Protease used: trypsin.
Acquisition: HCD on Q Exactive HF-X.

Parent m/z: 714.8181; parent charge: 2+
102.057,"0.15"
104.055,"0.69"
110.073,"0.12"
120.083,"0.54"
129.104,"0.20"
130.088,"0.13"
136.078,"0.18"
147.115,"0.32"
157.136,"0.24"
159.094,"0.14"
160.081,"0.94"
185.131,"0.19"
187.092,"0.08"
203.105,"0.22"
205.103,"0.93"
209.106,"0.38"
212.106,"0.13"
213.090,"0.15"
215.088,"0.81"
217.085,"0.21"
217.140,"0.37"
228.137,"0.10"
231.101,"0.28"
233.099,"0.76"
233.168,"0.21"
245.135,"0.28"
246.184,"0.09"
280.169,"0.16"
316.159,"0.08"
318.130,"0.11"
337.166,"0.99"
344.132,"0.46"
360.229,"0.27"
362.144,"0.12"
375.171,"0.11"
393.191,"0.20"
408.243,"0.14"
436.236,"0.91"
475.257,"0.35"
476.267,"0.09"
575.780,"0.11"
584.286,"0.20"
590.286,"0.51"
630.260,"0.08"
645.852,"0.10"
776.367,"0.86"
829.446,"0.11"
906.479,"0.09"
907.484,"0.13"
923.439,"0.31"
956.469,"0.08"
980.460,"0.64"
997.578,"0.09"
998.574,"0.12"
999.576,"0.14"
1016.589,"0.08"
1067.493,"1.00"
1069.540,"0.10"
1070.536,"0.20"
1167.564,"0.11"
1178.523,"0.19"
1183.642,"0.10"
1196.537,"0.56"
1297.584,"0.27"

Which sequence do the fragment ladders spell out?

A precursor at m/z 714.8181 with charge 2+ means a neutral mass of 1427.622 Da.

Stepping through the y ions from the C-terminus, beginning from water plus a proton (19.018):
y1 147.115: +128.097 = K
y2 246.184: +99.069 = V
y3 360.229: +114.045 = N
y4 475.257: +115.028 = D
y5 590.286: +115.029 = D
y6 776.367: +186.081 = W
y7 923.439: +147.072 = F
y8 980.460: +57.021 = G
y9 1067.493: +87.033 = S
y10 1196.537: +129.044 = E
y11 1297.584: +101.047 = T
Spacing between the final y ion and MH+: 131.04 = M

With a proton (1.007) as the starting point, the b ladder from the N-terminus reads:
b2 233.099: +232.092 = possibly M + T (order not shown)
b3 362.144: +129.045 = E

MTESGFWDDNVK matches; calculated mass 1427.603 Da.

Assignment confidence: confident
Marked peaks:
102.057  Imm-E
104.055  Imm-M
120.083  Imm-F
129.104  y1-H2O
130.088  y1-NH3
147.115  y1
159.094  Imm-W
203.105  internal TE-CO
205.103  a2
213.090  internal TE-H2O
215.088  b2-H2O
217.085  internal ES
231.101  internal TE
233.099  b2
246.184  y2
344.132  b3-H2O
360.229  y3
362.144  b3
475.257  y4
590.286  y5
776.367  y6
923.439  y7
980.460  y8
1067.493  y9
1178.523  y10-H2O
1196.537  y10
1297.584  y11